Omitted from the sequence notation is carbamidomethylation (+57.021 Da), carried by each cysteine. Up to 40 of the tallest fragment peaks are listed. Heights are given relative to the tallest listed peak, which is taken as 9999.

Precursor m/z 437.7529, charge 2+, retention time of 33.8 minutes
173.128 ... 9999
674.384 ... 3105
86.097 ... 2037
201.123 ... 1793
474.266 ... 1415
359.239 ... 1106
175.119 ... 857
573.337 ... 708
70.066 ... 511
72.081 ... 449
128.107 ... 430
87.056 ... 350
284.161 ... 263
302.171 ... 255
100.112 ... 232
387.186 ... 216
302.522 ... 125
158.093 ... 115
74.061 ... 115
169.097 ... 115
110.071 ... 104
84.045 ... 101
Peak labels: a2+ = 173.13 | y6+ = 674.38 | Imm-L/I = 86.10 | b2+ = 201.12 | y4+ = 474.27 | y3+ = 359.24 | y1+ = 175.12 | y5+ = 573.34 | Imm-V = 72.08 | b3-H2O+ = 284.16 | b3+ = 302.17 | int TVDA = 387.19 | y1-NH3+ = 158.09 | Imm-T = 74.06
Possible identities:
1. SITVDAIR (confidence 99%)
Modifications: none
Chemical formula: C37H67N11O13
Calculated mass: 873.4920 Da
Precursor mass error: -0.8 ppm
Precursor neutral mass: 873.491 Da

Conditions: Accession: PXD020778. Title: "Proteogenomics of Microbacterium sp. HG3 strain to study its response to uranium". This one is from Microbacterium sp. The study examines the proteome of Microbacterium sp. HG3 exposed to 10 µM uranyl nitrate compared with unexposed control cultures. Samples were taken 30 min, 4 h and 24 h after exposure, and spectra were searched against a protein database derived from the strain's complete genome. Sample conditions: strain: HG3. Proteins were cut into peptides with trypsin. What were the spectra measured on? Q Exactive HF.